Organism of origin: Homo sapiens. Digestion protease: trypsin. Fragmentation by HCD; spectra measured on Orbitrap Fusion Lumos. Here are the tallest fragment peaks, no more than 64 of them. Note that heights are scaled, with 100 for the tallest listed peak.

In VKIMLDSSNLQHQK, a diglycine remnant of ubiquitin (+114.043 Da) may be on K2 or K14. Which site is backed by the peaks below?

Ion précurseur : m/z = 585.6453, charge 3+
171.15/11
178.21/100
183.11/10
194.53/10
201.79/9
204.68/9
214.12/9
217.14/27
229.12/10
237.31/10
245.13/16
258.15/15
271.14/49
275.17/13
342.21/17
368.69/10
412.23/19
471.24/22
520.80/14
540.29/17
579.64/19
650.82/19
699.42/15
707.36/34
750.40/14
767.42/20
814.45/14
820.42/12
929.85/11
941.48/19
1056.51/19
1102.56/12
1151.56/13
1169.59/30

A fit to y8^2 at 471.24, y12^2 at 707.36 and y10 at 1169.59 is obtained with K2 and not with K14. K2 bears the modification, and the peptide is VK[GG]IMLDSSNLQHQK.

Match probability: 99%
Fragment ions: 217.14 IM-CO internal, 229.12 LD internal, 245.13 IM internal, 258.15 y2-NH3, 275.17 y2, 342.21 b2, 412.23 y3, 471.24 y8^2, 540.29 y4, 579.64 precursor-H2O^3, 650.82 y11^2, 699.42 b5, 707.36 y12^2, 750.40 y6-NH3, 767.42 y6, 814.45 b6, 941.48 y8, 1056.51 y9, 1102.56 b9, 1169.59 y10